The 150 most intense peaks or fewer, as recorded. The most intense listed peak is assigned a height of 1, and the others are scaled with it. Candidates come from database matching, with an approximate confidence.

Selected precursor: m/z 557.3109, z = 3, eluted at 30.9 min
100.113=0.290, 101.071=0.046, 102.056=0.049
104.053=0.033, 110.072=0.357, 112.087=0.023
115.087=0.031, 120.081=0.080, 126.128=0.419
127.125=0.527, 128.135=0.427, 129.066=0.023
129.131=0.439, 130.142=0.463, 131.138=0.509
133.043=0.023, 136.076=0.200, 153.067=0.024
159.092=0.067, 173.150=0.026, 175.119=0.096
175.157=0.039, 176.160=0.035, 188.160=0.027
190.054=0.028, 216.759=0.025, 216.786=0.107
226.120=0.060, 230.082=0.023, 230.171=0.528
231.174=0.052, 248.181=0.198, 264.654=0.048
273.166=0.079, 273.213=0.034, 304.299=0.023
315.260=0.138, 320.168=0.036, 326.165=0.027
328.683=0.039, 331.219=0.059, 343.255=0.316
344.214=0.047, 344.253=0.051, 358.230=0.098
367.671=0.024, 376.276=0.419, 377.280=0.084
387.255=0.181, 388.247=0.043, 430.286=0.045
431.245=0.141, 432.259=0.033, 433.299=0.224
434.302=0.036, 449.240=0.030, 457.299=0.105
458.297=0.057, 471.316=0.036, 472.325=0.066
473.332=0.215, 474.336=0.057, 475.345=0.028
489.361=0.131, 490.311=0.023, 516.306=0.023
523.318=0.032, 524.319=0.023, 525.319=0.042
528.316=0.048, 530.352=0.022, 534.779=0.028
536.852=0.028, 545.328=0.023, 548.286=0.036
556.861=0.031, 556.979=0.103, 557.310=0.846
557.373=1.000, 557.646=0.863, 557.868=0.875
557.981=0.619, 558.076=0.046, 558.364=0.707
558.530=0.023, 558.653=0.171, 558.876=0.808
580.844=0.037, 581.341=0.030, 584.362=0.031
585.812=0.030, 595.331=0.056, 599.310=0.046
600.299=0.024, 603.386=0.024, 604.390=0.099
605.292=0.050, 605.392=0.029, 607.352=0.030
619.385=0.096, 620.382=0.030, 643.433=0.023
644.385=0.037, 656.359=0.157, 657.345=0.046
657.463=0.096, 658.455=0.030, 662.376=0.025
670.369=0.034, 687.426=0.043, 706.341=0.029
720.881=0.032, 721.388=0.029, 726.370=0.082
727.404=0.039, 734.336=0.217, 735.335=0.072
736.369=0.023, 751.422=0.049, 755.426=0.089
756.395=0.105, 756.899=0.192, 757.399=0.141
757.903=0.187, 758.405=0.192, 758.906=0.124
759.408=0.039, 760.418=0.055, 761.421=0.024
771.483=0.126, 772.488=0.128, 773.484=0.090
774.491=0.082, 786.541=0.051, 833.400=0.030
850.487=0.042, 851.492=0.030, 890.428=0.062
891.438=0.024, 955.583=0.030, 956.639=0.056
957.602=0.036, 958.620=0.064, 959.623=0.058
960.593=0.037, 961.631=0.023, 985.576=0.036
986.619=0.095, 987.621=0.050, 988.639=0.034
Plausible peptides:
  [+229.1629]-TTYMWREPK[+229.1629]: very strong
Modified residues: a TMT 6/10/11-plex tag on the N-terminus and a TMT 6/10/11-plex tag on K9
Theoretical neutral mass: 1668.9063 Da
Error: +2.7 ppm
Intensity explained: 38%
Cleavages seen: 6 of 8
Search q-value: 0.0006
Protein's organism: Rattus norvegicus
Precursor neutral mass: 1668.911 Da
Matched peaks: 557.65: precursor^3 isotope | 557.31: precursor^3 | 557.98: precursor^3 2nd isotope | 230.17: tag ion | 127.13: tag reporter | 131.14: tag reporter | 130.14: tag reporter | 129.13: tag reporter | 128.14: tag reporter | 126.13: tag reporter | 376.28: y1 | 473.33: y2 | 136.08: immonium Y | 377.28: y1 isotope | 726.37: b4 | 159.09: immonium W | 331.22: b1 | 474.34: y2 isotope | 595.33: b3 | 231.17: tag ion isotope | 102.06: immonium E | 104.05: immonium M | 584.36: y3-H2O | 534.78: b6^2 | 112.09: immonium R-NH3

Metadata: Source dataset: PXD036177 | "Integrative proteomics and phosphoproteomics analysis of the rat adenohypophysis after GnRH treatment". Sample origin: Rattus norvegicus. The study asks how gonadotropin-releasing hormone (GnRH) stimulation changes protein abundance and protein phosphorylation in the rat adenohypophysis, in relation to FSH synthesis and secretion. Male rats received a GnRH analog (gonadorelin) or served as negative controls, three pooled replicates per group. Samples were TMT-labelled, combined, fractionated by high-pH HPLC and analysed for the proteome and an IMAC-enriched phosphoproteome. Conditions of this sample: material: adenohypophysis; multiplexed conditions: negative control and GnRH (gonadorelin) treated. Enzyme used for proteolysis: trypsin. The measurements used Q Exactive HF as the mass spectrometer and HCD for fragmentation.